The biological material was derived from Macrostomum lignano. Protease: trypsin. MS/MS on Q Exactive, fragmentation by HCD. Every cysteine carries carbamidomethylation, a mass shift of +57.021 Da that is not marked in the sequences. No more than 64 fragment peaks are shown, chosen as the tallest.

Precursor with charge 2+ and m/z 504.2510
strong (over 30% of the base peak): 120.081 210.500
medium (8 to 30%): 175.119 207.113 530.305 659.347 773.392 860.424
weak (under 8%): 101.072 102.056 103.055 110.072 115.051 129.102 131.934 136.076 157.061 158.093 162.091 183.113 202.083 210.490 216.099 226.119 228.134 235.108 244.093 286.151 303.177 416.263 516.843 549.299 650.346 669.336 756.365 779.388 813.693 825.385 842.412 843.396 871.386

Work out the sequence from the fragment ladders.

From precursor m/z 504.2510 and charge 2+, the neutral mass comes to 1006.487 Da.

With water plus a proton (19.018) as the starting point, the y ladder from the C-terminus reads:
y1 175.119: +156.101 = R
y2 303.177: +128.058 = Q
y3 416.263: +113.086 = L/I
y4 530.305: +114.042 = N
y5 659.347: +129.042 = E
y6 773.392: +114.045 = N
y7 860.424: +87.032 = S
Spacing between the final y ion and MH+: 147.07 = F

The matched sequence, FSNENIQR, has a theoretical mass of 1006.483 Da. Caveat: nothing in these steps tells L from I.

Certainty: near certain
Peaks accounted for: {"imm(Q)": 101.072, "imm(E)": 102.056, "imm(F)": 120.081, "y1-NH3": 158.093, "y1": 175.119, "int(SN)": 202.083, "a2": 207.113, "int(NE-CO)": 216.099, "int(NI)": 228.134, "b2": 235.108, "int(NE)": 244.093, "y2-NH3": 286.151, "y2": 303.177, "y3": 416.263, "y4": 530.305, "y5": 659.347, "y6-NH3": 756.365, "y6": 773.392, "y7-H2O": 842.412, "y7-NH3": 843.396, "y7": 860.424}